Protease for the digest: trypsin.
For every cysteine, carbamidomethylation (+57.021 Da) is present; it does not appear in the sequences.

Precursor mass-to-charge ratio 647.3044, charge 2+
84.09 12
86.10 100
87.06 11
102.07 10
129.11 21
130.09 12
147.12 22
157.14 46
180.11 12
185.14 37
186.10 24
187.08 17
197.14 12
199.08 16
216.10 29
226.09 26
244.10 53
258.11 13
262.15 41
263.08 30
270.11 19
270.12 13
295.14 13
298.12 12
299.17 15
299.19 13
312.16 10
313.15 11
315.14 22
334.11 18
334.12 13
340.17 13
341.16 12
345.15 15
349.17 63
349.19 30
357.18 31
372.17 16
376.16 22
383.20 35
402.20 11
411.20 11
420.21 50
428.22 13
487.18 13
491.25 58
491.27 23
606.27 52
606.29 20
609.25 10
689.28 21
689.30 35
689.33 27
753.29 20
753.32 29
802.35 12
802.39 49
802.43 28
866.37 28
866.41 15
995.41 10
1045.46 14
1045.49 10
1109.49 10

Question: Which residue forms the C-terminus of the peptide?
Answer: K = lysine.

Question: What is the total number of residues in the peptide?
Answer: The peptide is 12 residues long.

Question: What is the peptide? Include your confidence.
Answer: LANELM[Oxidation]DAASDK, very strong, 99%

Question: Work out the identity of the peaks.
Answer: y2 at 262.15, y3 at 349.17, y4 at 420.21, y5 at 491.25, y6 at 606.27, y7 at 753.32, y8 at 866.41, y10 at 1109.49, b3 at 299.17, b4 at 428.22, y4-H2O at 402.20, y10-CH4SO at 1045.49, M[Oxidation]DA internal at 334.11

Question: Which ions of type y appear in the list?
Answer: y2, y3, y4, y5, y6, y7, y8 and y10.

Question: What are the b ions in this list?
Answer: b3 and b4.

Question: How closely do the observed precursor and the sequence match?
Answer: The computed m/z is 647.3032; the error is therefore +1.9 ppm.